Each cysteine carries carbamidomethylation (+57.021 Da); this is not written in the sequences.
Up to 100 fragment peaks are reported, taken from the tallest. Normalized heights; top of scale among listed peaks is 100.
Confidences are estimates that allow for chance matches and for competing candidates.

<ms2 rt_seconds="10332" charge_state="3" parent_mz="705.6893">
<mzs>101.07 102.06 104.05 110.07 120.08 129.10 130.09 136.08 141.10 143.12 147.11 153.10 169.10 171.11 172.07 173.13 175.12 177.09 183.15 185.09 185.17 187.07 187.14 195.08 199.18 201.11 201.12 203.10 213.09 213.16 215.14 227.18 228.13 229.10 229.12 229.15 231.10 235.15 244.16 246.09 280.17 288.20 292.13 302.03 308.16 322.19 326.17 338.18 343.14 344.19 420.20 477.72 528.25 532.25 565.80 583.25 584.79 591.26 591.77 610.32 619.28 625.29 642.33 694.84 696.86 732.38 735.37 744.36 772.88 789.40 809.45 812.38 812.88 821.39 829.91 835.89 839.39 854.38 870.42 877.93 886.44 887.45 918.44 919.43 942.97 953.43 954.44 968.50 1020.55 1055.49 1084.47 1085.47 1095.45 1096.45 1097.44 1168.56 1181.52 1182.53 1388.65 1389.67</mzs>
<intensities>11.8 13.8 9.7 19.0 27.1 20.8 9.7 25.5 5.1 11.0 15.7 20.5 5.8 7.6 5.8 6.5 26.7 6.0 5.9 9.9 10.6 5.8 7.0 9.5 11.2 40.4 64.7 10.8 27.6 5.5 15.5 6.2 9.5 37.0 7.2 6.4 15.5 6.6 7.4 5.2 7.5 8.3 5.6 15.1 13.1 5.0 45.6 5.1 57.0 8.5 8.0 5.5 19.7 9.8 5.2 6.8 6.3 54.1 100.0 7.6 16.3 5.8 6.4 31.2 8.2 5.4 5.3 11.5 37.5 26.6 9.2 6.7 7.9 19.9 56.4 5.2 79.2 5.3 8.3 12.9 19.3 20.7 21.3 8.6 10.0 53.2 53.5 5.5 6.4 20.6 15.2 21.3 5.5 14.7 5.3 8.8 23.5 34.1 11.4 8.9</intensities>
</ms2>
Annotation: 175.12 = y1+ +R, 532.25 = y4+ +PME, 619.28 = y5+ +S, 732.38 = y6+ +L, 789.40 = y7+ +G, 918.44 = y8+ +E, 1055.49 = y9+ +H, 528.25 = y9++, 1168.56 = y10+ +L, 584.79 = y10++, 1388.65 = y12+ +GY, 694.84 = y12++, 744.36 = y13++ +V, 772.88 = y14++ +G, 829.91 = y15++ +N, 886.44 = y16++ +L, 942.97 = y17++ +L, 231.10 = b2+ +ET, 344.19 = b3+ +L, 735.37 = y13-H2O++, 821.39 = y15-NH3++, 877.93 = y16-NH3++, 213.09 = b2-H2O+, 326.17 = b3-H2O+, 610.32 = b6-H2O+, 102.06 = a1+, 203.10 = a2+, 104.05 = Imm-M, 110.07 = Imm-H, 136.08 = Imm-Y
Possible identities: {"ETLLNGVGYLHEGLSPMER": 0.99}
PTMs: none
Chemical formula: C92H147N25O30S
Calculated monoisotopic mass: 2114.0466 Da
Precursor error: -0.3 ppm
Share of listed intensity explained: 33%
Cleavages seen: 14 of 18
Probable second peptide in the scan: DIPMNPMCIYR, 2+, precursor 705.32. Ions: 338.18 = y2+, 839.39 = y6+, 953.43 = y7+, 1084.47 = y8+, 1181.52 = y9+

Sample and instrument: Organism of origin: Homo sapiens. Conditions of this sample: run type: pooled QC; method: Q Exactive HF-X, label-free data-dependent acquisition, unfractionated. Enzymatic digestion was performed using trypsin. Acquired with HCD fragmentation.